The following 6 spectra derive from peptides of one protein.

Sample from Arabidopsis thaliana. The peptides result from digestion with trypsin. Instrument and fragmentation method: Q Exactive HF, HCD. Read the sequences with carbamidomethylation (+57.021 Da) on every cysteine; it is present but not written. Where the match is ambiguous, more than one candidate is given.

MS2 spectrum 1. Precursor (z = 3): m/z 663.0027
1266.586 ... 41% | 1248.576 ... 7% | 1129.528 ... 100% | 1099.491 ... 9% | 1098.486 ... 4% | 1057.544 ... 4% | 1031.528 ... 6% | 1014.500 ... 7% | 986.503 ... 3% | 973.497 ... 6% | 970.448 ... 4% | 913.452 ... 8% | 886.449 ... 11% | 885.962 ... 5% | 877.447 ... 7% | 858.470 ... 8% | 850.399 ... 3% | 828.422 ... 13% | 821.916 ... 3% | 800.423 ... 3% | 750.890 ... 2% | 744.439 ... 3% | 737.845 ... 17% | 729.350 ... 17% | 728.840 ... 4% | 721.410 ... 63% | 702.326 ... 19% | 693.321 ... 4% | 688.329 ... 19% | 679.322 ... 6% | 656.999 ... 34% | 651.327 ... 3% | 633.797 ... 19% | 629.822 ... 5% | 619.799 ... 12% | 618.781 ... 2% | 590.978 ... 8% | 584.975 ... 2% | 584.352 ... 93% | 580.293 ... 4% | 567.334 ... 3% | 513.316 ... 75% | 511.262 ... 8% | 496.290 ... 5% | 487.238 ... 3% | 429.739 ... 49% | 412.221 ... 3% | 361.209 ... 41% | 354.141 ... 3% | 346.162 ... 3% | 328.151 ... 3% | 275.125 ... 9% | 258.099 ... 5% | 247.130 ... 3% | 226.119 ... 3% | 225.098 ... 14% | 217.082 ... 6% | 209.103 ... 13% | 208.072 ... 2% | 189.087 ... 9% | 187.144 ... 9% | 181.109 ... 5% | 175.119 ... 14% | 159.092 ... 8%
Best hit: SEGGRIEVWDHHAPQLR 0.99
Annotation:
1266.586 ... 41% b11 | 1248.576 ... 7% b11-H2O | 1129.528 ... 100% b10 | 1099.491 ... 9% unknown | 1098.486 ... 4% unknown | 1057.544 ... 4% unknown | 1031.528 ... 6% unknown | 1014.500 ... 7% b9 | 986.503 ... 3% a9 | 973.497 ... 6% y8 | 970.448 ... 4% unknown | 913.452 ... 8% unknown | 886.449 ... 11% unknown | 885.962 ... 5% y15^2 | 877.447 ... 7% y15-NH3^2 | 858.470 ... 8% y7 | 850.399 ... 3% b15^2 | 828.422 ... 13% b8 | 821.916 ... 3% unknown | 800.423 ... 3% a8 | 750.890 ... 2% y12^2 | 744.439 ... 3% unknown | 737.845 ... 17% b13^2 | 729.350 ... 17% b7 | 728.840 ... 4% b13-H2O^2 | 721.410 ... 63% y6 | 702.326 ... 19% b12^2 | 693.321 ... 4% b12-H2O^2 | 688.329 ... 19% unknown | 679.322 ... 6% unknown | 656.999 ... 34% precursor-H2O^3 | 651.327 ... 3% unknown | 633.797 ... 19% b11^2 | 629.822 ... 5% y10^2 | 619.799 ... 12% unknown | 618.781 ... 2% unknown | 590.978 ... 8% y15^3 | 584.975 ... 2% unknown | 584.352 ... 93% y5 | 580.293 ... 4% y9^2 | 567.334 ... 3% unknown | 513.316 ... 75% y4 | 511.262 ... 8% unknown | 496.290 ... 5% y4-NH3 | 487.238 ... 3% unknown | 429.739 ... 49% y7^2 | 412.221 ... 3% unknown | 361.209 ... 41% y6^2 | 354.141 ... 3% unknown | 346.162 ... 3% internal HHA | 328.151 ... 3% unknown | 275.125 ... 9% internal HH | 258.099 ... 5% unknown | 247.130 ... 3% internal HH-CO | 226.119 ... 3% internal PQ | 225.098 ... 14% unknown | 217.082 ... 6% b2 | 209.103 ... 13% internal HA | 208.072 ... 2% unknown | 189.087 ... 9% a2 | 187.144 ... 9% unknown | 181.109 ... 5% internal HA-CO | 175.119 ... 14% y1 | 159.092 ... 8% immonium W

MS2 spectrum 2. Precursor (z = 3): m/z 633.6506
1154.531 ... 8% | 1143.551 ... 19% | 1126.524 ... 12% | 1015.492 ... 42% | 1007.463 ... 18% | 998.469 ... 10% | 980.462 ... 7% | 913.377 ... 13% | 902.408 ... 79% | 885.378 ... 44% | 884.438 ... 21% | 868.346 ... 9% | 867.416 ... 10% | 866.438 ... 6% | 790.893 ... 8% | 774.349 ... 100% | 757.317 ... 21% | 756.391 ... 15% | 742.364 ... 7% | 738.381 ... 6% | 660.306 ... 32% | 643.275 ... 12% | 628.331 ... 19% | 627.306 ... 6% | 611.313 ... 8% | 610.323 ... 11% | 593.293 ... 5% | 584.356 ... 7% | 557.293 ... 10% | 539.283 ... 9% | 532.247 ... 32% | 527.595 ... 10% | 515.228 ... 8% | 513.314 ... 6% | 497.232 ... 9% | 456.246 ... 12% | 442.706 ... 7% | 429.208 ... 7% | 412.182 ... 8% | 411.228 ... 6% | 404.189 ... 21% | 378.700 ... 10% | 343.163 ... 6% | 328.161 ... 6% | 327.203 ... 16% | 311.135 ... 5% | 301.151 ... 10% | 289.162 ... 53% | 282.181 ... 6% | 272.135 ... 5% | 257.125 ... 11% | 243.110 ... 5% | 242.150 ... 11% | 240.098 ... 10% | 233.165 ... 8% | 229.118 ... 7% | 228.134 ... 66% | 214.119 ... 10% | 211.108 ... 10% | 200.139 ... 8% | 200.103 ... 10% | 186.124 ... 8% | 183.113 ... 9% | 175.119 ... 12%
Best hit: INVETAQQLQNQQDNR 0.99
Annotation:
1154.531 ... 8% unknown | 1143.551 ... 19% y9 | 1126.524 ... 12% y9-NH3 | 1015.492 ... 42% y8 | 1007.463 ... 18% unknown | 998.469 ... 10% y8-NH3 | 980.462 ... 7% unknown | 913.377 ... 13% unknown | 902.408 ... 79% y7 | 885.378 ... 44% y7-NH3 | 884.438 ... 21% unknown | 868.346 ... 9% unknown | 867.416 ... 10% b8-NH3 | 866.438 ... 6% b8-H2O | 790.893 ... 8% unknown | 774.349 ... 100% y6 | 757.317 ... 21% y6-NH3 | 756.391 ... 15% b7 | 742.364 ... 7% unknown | 738.381 ... 6% b7-H2O | 660.306 ... 32% y5 | 643.275 ... 12% y5-NH3 | 628.331 ... 19% b6 | 627.306 ... 6% y10-H2O^2 | 611.313 ... 8% unknown | 610.323 ... 11% b6-H2O | 593.293 ... 5% unknown | 584.356 ... 7% unknown | 557.293 ... 10% b5 | 539.283 ... 9% b5-H2O | 532.247 ... 32% y4 | 527.595 ... 10% unknown | 515.228 ... 8% unknown | 513.314 ... 6% unknown | 497.232 ... 9% unknown | 456.246 ... 12% b4 | 442.706 ... 7% y7-H2O^2 | 429.208 ... 7% internal TAQQ | 412.182 ... 8% unknown | 411.228 ... 6% unknown | 404.189 ... 21% y3 | 378.700 ... 10% unknown | 343.163 ... 6% internal NVE | 328.161 ... 6% internal AQQ | 327.203 ... 16% b3 | 311.135 ... 5% unknown | 301.151 ... 10% internal TAQ | 289.162 ... 53% y2 | 282.181 ... 6% unknown | 272.135 ... 5% y2-NH3 | 257.125 ... 11% internal QQ | 243.110 ... 5% internal QN | 242.150 ... 11% internal QL | 240.098 ... 10% unknown | 233.165 ... 8% unknown | 229.118 ... 7% internal VE | 228.134 ... 66% b2 | 214.119 ... 10% internal NV | 211.108 ... 10% b2-NH3 | 200.139 ... 8% a2 | 200.103 ... 10% internal AQ | 186.124 ... 8% internal NV-CO | 183.113 ... 9% unknown | 175.119 ... 12% y1

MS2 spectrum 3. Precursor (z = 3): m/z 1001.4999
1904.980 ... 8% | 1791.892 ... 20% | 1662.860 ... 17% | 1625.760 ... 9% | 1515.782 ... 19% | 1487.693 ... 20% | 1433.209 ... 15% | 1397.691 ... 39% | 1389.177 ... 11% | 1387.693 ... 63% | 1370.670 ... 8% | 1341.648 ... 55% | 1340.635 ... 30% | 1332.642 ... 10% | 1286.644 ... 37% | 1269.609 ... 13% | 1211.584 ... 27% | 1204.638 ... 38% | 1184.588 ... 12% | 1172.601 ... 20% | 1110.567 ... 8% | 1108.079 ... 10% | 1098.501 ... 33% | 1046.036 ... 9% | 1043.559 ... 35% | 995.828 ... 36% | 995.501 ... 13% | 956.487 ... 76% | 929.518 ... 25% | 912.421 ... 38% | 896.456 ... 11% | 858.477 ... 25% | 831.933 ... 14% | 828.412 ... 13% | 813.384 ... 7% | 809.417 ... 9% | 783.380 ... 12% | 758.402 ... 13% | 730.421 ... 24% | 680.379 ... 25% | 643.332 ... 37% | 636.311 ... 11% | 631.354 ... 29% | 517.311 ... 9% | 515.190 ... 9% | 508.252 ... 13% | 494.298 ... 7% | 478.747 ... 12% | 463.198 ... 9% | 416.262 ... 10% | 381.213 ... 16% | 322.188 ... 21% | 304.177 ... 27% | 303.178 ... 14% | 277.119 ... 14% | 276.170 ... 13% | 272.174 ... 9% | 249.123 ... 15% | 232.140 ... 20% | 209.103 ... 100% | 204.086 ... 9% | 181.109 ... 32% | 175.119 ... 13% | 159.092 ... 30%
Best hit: HAIGEQFEWIEFKTNENAQVNTLAGR 0.99
Annotation:
1904.980 ... 8% y17 | 1791.892 ... 20% y16 | 1662.860 ... 17% y15 | 1625.760 ... 9% unknown | 1515.782 ... 19% y14 | 1487.693 ... 20% b12 | 1433.209 ... 15% y25^2 | 1397.691 ... 39% y24^2 | 1389.177 ... 11% y24-NH3^2 | 1387.693 ... 63% y13 | 1370.670 ... 8% y13-NH3 | 1341.648 ... 55% b23-H2O^2 | 1340.635 ... 30% b11 | 1332.642 ... 10% y23-NH3^2 | 1286.644 ... 37% y12 | 1269.609 ... 13% y12-NH3 | 1211.584 ... 27% b10 | 1204.638 ... 38% unknown | 1184.588 ... 12% unknown | 1172.601 ... 20% y11 | 1110.567 ... 8% unknown | 1108.079 ... 10% unknown | 1098.501 ... 33% b9 | 1046.036 ... 9% y18^2 | 1043.559 ... 35% y10 | 995.828 ... 36% precursor-NH3^3 | 995.501 ... 13% precursor-H2O^3 | 956.487 ... 76% unknown | 929.518 ... 25% y9 | 912.421 ... 38% b8 | 896.456 ... 11% y16^2 | 858.477 ... 25% y8 | 831.933 ... 14% y15^2 | 828.412 ... 13% unknown | 813.384 ... 7% unknown | 809.417 ... 9% unknown | 783.380 ... 12% b7 | 758.402 ... 13% y14^2 | 730.421 ... 24% y7 | 680.379 ... 25% unknown | 643.332 ... 37% unknown | 636.311 ... 11% b6 | 631.354 ... 29% y6 | 517.311 ... 9% y5 | 515.190 ... 9% unknown | 508.252 ... 13% b5 | 494.298 ... 7% unknown | 478.747 ... 12% unknown | 463.198 ... 9% internal FEW | 416.262 ... 10% y4 | 381.213 ... 16% unknown | 322.188 ... 21% b3 | 304.177 ... 27% b3-H2O | 303.178 ... 14% y3 | 277.119 ... 14% internal FE | 276.170 ... 13% internal FK | 272.174 ... 9% unknown | 249.123 ... 15% internal FE-CO | 232.140 ... 20% y2 | 209.103 ... 100% b2 | 204.086 ... 9% unknown | 181.109 ... 32% a2 | 175.119 ... 13% y1 | 159.092 ... 30% immonium W

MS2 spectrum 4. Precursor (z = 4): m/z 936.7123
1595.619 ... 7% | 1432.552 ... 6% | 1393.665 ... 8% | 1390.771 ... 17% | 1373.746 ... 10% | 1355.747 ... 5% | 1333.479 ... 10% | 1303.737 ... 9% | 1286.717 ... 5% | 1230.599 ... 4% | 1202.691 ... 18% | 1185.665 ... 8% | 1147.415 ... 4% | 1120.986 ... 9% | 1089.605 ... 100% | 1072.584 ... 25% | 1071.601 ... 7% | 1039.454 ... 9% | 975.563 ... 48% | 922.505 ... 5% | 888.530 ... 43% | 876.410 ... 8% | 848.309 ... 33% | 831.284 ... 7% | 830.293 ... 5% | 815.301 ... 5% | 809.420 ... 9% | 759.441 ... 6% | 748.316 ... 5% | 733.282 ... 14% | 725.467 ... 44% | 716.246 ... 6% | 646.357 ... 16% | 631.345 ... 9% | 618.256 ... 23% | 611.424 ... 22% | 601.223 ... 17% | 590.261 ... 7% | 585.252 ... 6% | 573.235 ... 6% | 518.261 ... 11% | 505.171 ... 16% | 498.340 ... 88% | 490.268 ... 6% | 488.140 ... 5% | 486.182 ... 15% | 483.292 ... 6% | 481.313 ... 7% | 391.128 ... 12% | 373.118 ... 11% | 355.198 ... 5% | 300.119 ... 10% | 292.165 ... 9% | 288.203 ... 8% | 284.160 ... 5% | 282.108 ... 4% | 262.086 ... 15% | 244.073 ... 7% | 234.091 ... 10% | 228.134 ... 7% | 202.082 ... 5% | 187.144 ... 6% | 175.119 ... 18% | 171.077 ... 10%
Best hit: CTENLDDPSDADVYKPSLGYISTLNSYNLPILR 0.99
Annotation:
1595.619 ... 7% b14 | 1432.552 ... 6% b13 | 1393.665 ... 8% unknown | 1390.771 ... 17% y12 | 1373.746 ... 10% y12-NH3 | 1355.747 ... 5% unknown | 1333.479 ... 10% b12 | 1303.737 ... 9% y11 | 1286.717 ... 5% y11-NH3 | 1230.599 ... 4% unknown | 1202.691 ... 18% y10 | 1185.665 ... 8% y10-NH3 | 1147.415 ... 4% b10 | 1120.986 ... 9% b20^2 | 1089.605 ... 100% y9 | 1072.584 ... 25% y9-NH3 | 1071.601 ... 7% y9-H2O | 1039.454 ... 9% b19^2 | 975.563 ... 48% y8 | 922.505 ... 5% unknown | 888.530 ... 43% y7 | 876.410 ... 8% unknown | 848.309 ... 33% b7 | 831.284 ... 7% b7-NH3 | 830.293 ... 5% b7-H2O | 815.301 ... 5% unknown | 809.420 ... 9% unknown | 759.441 ... 6% unknown | 748.316 ... 5% unknown | 733.282 ... 14% b6 | 725.467 ... 44% y6 | 716.246 ... 6% unknown | 646.357 ... 16% unknown | 631.345 ... 9% internal PSLGYI | 618.256 ... 23% b5 | 611.424 ... 22% y5 | 601.223 ... 17% b5-NH3 | 590.261 ... 7% a5 | 585.252 ... 6% internal PSDADV | 573.235 ... 6% unknown | 518.261 ... 11% internal PSLGY | 505.171 ... 16% b4 | 498.340 ... 88% y4 | 490.268 ... 6% unknown | 488.140 ... 5% b4-NH3 | 486.182 ... 15% internal PSDAD | 483.292 ... 6% unknown | 481.313 ... 7% y4-NH3 | 391.128 ... 12% b3 | 373.118 ... 11% b3-H2O | 355.198 ... 5% internal PSLG | 300.119 ... 10% internal DPS | 292.165 ... 9% internal YK | 288.203 ... 8% y2 | 284.160 ... 5% unknown | 282.108 ... 4% internal DPS-H2O | 262.086 ... 15% b2 | 244.073 ... 7% b2-H2O | 234.091 ... 10% a2 | 228.134 ... 7% internal NL | 202.082 ... 5% internal NS | 187.144 ... 6% unknown | 175.119 ... 18% y1 | 171.077 ... 10% unknown

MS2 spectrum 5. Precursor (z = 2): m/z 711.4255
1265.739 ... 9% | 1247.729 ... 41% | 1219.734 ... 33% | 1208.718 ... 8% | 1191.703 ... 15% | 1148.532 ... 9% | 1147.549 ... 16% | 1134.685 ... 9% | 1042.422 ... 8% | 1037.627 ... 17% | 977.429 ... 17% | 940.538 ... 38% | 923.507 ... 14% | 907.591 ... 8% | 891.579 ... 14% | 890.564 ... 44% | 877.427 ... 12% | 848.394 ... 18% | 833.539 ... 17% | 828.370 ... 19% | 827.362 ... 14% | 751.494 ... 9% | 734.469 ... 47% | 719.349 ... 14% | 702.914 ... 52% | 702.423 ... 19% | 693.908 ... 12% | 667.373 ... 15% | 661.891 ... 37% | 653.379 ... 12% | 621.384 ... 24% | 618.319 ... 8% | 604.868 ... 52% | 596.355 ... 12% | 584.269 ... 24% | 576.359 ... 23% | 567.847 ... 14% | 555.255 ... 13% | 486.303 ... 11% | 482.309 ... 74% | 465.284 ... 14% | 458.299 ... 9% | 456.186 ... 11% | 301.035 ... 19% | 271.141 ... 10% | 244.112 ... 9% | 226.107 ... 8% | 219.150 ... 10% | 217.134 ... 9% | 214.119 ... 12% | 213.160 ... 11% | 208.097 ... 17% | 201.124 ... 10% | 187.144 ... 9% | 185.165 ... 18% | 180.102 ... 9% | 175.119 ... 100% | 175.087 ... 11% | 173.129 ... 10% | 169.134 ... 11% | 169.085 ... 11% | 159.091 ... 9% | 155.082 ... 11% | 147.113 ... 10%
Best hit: VNGPFGVIRPPLR 0.99
Annotation:
1265.739 ... 9% unknown | 1247.729 ... 41% b12 | 1219.734 ... 33% a12 | 1208.718 ... 8% y11 | 1191.703 ... 15% y11-NH3 | 1148.532 ... 9% unknown | 1147.549 ... 16% unknown | 1134.685 ... 9% y10-NH3 | 1042.422 ... 8% unknown | 1037.627 ... 17% y9-NH3 | 977.429 ... 17% unknown | 940.538 ... 38% b9 | 923.507 ... 14% b9-NH3 | 907.591 ... 8% y8 | 891.579 ... 14% unknown | 890.564 ... 44% y8-NH3 | 877.427 ... 12% unknown | 848.394 ... 18% unknown | 833.539 ... 17% y7-NH3 | 828.370 ... 19% unknown | 827.362 ... 14% unknown | 751.494 ... 9% y6 | 734.469 ... 47% y6-NH3 | 719.349 ... 14% unknown | 702.914 ... 52% precursor-NH3^2 | 702.423 ... 19% precursor-H2O^2 | 693.908 ... 12% unknown | 667.373 ... 15% unknown | 661.891 ... 37% y12^2 | 653.379 ... 12% y12-NH3^2 | 621.384 ... 24% y5-NH3 | 618.319 ... 8% unknown | 604.868 ... 52% y11^2 | 596.355 ... 12% y11-NH3^2 | 584.269 ... 24% unknown | 576.359 ... 23% y10^2 | 567.847 ... 14% y10-NH3^2 | 555.255 ... 13% b6-NH3 | 486.303 ... 11% unknown | 482.309 ... 74% y4 | 465.284 ... 14% y4-NH3 | 458.299 ... 9% unknown | 456.186 ... 11% unknown | 301.035 ... 19% unknown | 271.141 ... 10% b3 | 244.112 ... 9% unknown | 226.107 ... 8% unknown | 219.150 ... 10% unknown | 217.134 ... 9% unknown | 214.119 ... 12% b2 | 213.160 ... 11% internal VI | 208.097 ... 17% unknown | 201.124 ... 10% unknown | 187.144 ... 9% unknown | 185.165 ... 18% internal VI-CO | 180.102 ... 9% unknown | 175.119 ... 100% y1 | 175.087 ... 11% unknown | 173.129 ... 10% unknown | 169.134 ... 11% unknown | 169.085 ... 11% unknown | 159.091 ... 9% unknown | 155.082 ... 11% internal GP | 147.113 ... 10% unknown

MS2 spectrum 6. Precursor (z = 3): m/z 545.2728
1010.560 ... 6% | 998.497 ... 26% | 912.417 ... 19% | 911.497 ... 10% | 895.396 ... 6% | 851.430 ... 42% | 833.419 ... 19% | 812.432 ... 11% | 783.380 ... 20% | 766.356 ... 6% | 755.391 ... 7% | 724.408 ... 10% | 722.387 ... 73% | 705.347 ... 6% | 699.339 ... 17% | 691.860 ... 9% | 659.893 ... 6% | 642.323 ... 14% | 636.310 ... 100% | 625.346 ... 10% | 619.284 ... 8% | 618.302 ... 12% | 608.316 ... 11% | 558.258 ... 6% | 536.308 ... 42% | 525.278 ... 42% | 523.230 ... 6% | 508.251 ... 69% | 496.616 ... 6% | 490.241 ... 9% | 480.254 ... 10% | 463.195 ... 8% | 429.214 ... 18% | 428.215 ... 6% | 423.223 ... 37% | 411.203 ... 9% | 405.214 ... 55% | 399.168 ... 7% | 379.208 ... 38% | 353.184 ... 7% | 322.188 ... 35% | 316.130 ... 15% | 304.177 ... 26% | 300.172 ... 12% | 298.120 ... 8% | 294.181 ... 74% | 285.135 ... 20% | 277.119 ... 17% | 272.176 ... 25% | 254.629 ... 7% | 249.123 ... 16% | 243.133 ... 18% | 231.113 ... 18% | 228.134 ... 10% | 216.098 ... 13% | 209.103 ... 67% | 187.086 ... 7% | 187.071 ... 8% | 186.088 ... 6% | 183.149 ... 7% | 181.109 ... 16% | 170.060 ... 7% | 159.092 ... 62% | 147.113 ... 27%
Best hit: HAIGEQFEWIEFK 0.99
Annotation:
1010.560 ... 6% unknown | 998.497 ... 26% y7 | 912.417 ... 19% b8 | 911.497 ... 10% unknown | 895.396 ... 6% b8-NH3 | 851.430 ... 42% y6 | 833.419 ... 19% y6-H2O | 812.432 ... 11% unknown | 783.380 ... 20% b7 | 766.356 ... 6% b7-NH3 | 755.391 ... 7% unknown | 724.408 ... 10% unknown | 722.387 ... 73% y5 | 705.347 ... 6% unknown | 699.339 ... 17% unknown | 691.860 ... 9% unknown | 659.893 ... 6% unknown | 642.323 ... 14% unknown | 636.310 ... 100% b6 | 625.346 ... 10% unknown | 619.284 ... 8% b6-NH3 | 618.302 ... 12% b6-H2O | 608.316 ... 11% a6 | 558.258 ... 6% internal EWIE | 536.308 ... 42% y4 | 525.278 ... 42% unknown | 523.230 ... 6% unknown | 508.251 ... 69% b5 | 496.616 ... 6% unknown | 490.241 ... 9% b5-H2O | 480.254 ... 10% a5 | 463.195 ... 8% internal FEW | 429.214 ... 18% internal EWI | 428.215 ... 6% internal IGEQ | 423.223 ... 37% y3 | 411.203 ... 9% internal EWI-H2O | 405.214 ... 55% y3-H2O | 399.168 ... 7% unknown | 379.208 ... 38% b4 | 353.184 ... 7% y5-NH3^2 | 322.188 ... 35% b3 | 316.130 ... 15% internal EW | 304.177 ... 26% b3-H2O | 300.172 ... 12% internal WI | 298.120 ... 8% internal EW-H2O | 294.181 ... 74% y2 | 285.135 ... 20% unknown | 277.119 ... 17% internal FE | 272.176 ... 25% internal WI-CO | 254.629 ... 7% b5^2 | 249.123 ... 16% internal FE-CO | 243.133 ... 18% internal IE | 231.113 ... 18% unknown | 228.134 ... 10% unknown | 216.098 ... 13% unknown | 209.103 ... 67% b2 | 187.086 ... 7% unknown | 187.071 ... 8% internal GE | 186.088 ... 6% unknown | 183.149 ... 7% unknown | 181.109 ... 16% a2 | 170.060 ... 7% unknown | 159.092 ... 62% immonium W | 147.113 ... 27% y1

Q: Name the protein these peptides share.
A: 12S seed storage protein CRB (CRB, P15456).

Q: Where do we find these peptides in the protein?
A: SEGGRIEVWDHHAPQLR (46-62), INVETAQQLQNQQDNR (223-238), VNGPFGVIRPPLR (244-256), CTENLDDPSDADVYKPSLGYISTLNSYNLPILR (280-312), HAIGEQFEWIEFK (382-394), HAIGEQFEWIEFKTNENAQVNTLAGR (382-407).

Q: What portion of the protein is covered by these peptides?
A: The coverage comes to 105 of 455 residues, or 23%.